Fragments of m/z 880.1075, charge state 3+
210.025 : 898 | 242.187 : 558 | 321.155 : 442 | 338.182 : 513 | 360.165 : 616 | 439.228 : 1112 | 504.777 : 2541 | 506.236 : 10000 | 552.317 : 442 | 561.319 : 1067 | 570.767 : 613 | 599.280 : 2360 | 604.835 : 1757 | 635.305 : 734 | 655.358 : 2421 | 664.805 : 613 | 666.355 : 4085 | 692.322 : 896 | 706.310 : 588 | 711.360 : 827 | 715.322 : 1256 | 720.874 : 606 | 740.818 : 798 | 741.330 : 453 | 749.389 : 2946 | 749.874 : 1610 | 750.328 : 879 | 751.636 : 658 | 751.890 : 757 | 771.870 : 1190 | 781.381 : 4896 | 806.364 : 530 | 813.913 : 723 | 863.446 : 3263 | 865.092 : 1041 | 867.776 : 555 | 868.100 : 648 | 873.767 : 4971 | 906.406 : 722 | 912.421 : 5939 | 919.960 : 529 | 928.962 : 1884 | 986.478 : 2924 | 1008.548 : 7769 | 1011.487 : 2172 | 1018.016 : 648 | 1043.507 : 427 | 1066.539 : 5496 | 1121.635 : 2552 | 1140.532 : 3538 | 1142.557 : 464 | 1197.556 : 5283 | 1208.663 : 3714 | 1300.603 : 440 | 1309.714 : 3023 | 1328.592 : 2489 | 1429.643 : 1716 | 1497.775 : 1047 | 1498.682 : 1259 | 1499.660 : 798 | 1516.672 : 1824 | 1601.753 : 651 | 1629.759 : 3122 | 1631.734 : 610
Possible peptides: {"(+43.01)-SYGRPPPDVEGMTSLKVDNLTYR": 0.85, "another sequence or form": 0.15}
Modifications: carbamylation on the N-terminus | Formula: C114H180N32O38S | Calculated mass: 2637.2857 Da | Precursor mass error: +5.7 ppm | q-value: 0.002 | Source protein: Serine/arginine-rich splicing factor 2 (SRSF2, Q01130) | Species: Homo sapiens | Residues the ladder does not order: S1-R4, P6-D8, K16-V17, Y22-R23
Annotated peaks:
m/z 1008.548: y(8)
m/z 1066.539: y(19)^2
m/z 781.381: y(6)
m/z 666.355: y(5)
m/z 1208.663: y(10)
m/z 863.446: y(15)^2
m/z 1309.714: y(11)
m/z 749.389: y(13)^2
m/z 1121.635: y(9)
m/z 504.777: y(8)^2
m/z 655.358: y(11)^2
m/z 604.835: y(10)^2
m/z 439.228: y(3)
m/z 561.319: y(9)^2
m/z 1497.775: y(13)
m/z 750.328: b(14)-H2O^2
m/z 1499.660: b(14)-H2O
m/z 635.305: PPPDVE internal
m/z 813.913: y(14)^2
m/z 1018.016: y(18)^2
m/z 720.874: y(12)^2
m/z 242.187: LK internal
m/z 338.182: y(2)
m/z 1142.557: b(21)-NH3^2
m/z 321.155: y(2)-NH3
m/z 552.317: y(4)

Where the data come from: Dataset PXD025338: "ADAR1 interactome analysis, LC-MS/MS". The sample derives from Homo sapiens. The study examines how the E3 ubiquitin ligase SMURF2 regulates the RNA editing enzyme ADAR1p110 and its protein-protein interactions. Tagged ADAR1p110 or MYC-tagged proteins were immunoprecipitated from transduced HEK-293T cells and the co-purified proteins were identified by LC-MS/MS. The digesting enzyme was trypsin. The instrument in this experiment was Q Exactive; ions were fragmented by HCD.